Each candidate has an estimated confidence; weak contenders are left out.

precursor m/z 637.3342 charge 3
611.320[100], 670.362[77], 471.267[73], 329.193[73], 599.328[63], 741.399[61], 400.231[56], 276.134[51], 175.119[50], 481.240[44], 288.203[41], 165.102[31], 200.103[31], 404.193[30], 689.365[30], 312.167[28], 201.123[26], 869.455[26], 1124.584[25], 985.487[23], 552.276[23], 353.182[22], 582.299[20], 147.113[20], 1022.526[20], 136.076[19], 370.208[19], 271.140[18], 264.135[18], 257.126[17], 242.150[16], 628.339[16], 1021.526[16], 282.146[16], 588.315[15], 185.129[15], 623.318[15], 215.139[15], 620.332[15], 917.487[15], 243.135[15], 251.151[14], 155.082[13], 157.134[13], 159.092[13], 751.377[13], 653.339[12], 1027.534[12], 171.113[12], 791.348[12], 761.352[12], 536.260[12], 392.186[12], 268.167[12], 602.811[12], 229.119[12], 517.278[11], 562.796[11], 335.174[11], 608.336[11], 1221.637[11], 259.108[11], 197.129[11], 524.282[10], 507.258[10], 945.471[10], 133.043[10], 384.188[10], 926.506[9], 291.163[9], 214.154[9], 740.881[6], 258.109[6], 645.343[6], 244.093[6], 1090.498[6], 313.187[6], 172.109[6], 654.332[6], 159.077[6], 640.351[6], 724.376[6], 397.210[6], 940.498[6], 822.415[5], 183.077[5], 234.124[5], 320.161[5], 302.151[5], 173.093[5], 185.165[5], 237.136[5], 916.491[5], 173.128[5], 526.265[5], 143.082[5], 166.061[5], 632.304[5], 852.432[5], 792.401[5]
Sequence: FQQLATPPSAQAAQAAPGR (prob. 99%)
Elemental formula: C83H132N26O26 | Mass error: +0.1 ppm | Source protein: Tetratricopeptide repeat protein (MXAN_1923, Q1DB06) | Species: Myxococcus xanthus | Precursor neutral mass: 1908.981 Da
Peak assignments: {"y1": 175.119, "y3": 329.193, "y3++": 165.102, "y4": 400.231, "y5": 471.267, "y6": 599.328, "y7": 670.362, "y8": 741.399, "y9": 869.455, "y10": 940.498, "y11": 1027.534, "y12": 1124.584, "y12++": 562.796, "y13": 1221.637, "y13++": 611.320, "b2": 276.134, "b3": 404.193, "b4": 517.278, "b5": 588.315, "b6": 689.365, "y3-NH3": 312.167, "y6-NH3": 582.299, "y7-NH3": 653.339, "y8-NH3": 724.376, "y9-NH3": 852.432, "y13-NH3++": 602.811, "b2-NH3": 259.108, "int. AA": 143.082, "int. PG": 155.082, "int. LA-CO": 157.134, "int. SA": 159.077, "int. AQ-CO": 172.109, "int. AT": 173.093, "int. LA": 185.129, "int. AQ": 200.103, "int. QL-CO": 214.154, "int. QL": 242.150, "int. QQ": 257.126, "int. PPS-H2O": 264.135, "int. AQA": 271.140, "int. PPS": 282.146, "int. QLA": 313.187, "int. PPSA": 353.182, "int. QQL": 370.208, "int. PSAQ": 384.188, "int. PPSAQ": 481.240, "int. PSAQAA": 526.265, "int. PPSAQA": 552.276}

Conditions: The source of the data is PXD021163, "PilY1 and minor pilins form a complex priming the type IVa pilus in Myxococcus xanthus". This one is from Myxococcus xanthus DK 1622. Conditions of this sample: strain: DK1622 derivative. Protein cleavage by trypsin. The experiment used Q Exactive as its mass spectrometer.